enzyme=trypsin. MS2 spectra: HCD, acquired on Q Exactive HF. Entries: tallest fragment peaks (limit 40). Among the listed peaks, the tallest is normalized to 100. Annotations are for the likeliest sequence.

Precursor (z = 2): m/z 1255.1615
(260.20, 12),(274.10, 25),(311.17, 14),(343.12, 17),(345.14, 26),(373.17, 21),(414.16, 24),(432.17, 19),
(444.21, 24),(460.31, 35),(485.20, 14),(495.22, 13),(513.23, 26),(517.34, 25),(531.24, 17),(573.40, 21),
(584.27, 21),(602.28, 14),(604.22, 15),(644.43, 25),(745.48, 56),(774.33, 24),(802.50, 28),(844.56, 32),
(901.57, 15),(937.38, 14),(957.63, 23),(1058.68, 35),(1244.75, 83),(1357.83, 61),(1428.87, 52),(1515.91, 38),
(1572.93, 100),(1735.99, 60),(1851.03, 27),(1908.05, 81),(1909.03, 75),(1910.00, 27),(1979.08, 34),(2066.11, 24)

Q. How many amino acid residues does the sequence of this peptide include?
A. The peptide has 25 residues.

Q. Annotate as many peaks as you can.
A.
y2 260.20
y4 460.31
y5 573.40
y6 644.43
y7 745.48
y8 844.56
y9 957.63
y10 1058.68
y11 1244.75
y12 1357.83
y13 1428.87
y14 1515.91
y15 1572.93
y16 1735.99
y17 1851.03
y18 1908.05
y19 1979.08
y20 2066.11
b4 373.17
b5 444.21
b6 531.24
b7 602.28
b9 774.33
b10 937.38
b6-H2O 513.23
b7-H2O 584.27
int. SDA 274.10
int. DASA 345.14

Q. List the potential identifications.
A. AVSDASAGDYGSAIE[+57.0215]TLVTAISLIK, probability 90%